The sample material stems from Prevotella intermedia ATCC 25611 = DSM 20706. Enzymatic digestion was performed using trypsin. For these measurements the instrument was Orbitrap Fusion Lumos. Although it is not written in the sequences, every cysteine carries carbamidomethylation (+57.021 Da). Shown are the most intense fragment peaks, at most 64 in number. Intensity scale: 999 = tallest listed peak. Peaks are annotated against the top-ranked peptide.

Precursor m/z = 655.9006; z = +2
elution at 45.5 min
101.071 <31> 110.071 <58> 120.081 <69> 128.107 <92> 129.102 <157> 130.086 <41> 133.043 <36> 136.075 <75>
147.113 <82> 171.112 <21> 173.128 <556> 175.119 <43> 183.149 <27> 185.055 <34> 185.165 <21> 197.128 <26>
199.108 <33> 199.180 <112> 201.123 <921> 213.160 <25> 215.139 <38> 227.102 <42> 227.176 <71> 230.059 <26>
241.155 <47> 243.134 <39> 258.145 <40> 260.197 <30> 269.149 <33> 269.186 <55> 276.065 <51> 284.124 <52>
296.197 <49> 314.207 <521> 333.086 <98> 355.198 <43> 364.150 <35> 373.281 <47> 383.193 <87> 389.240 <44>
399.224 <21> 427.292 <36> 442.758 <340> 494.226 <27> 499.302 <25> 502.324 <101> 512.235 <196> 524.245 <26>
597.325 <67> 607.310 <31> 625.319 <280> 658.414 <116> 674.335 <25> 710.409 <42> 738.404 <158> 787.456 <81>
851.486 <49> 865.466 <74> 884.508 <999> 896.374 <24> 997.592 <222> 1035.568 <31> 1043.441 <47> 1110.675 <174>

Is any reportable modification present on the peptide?
No reportable modification.

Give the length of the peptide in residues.
A total of 12 residues.

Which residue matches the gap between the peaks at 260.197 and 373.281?
Measured gap 113.084 versus residue mass 113.084: a match to leucine or isoleucine (L/I).

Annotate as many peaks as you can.
129.102 y1-H2O, 130.086 y1-NH3, 147.113 y1, 173.128 a2, 185.165 internal-VI-CO, 199.108 internal-PE-CO, 199.180 internal-IL-CO, 201.123 b2, 213.160 internal-VI, 215.139 internal-EI-CO, 227.102 internal-PE, 227.176 internal-IL, 243.134 internal-EI, 260.197 y2, 284.124 internal-PEG, 296.197 b3-H2O, 314.207 b3, 373.281 y3, 383.193 internal-PEGV, 399.224 internal-GVEI, 427.292 b4, 442.758 y8^2, 499.302 y9^2, 502.324 y4, 512.235 internal-PEGVE, 625.319 internal-PEGVEI, 658.414 y6, 710.409 b7, 787.456 y7, 884.508 y8, 997.592 y9, 1110.675 y10

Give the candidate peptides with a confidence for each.
1) TVILPEGVEIIK (confident)
Probable co-eluting peptide: CDGLSFEILEK [z=2] - 276.065 b2, 333.086 b3, 389.240 y3, 865.466 y7, 1035.568 y9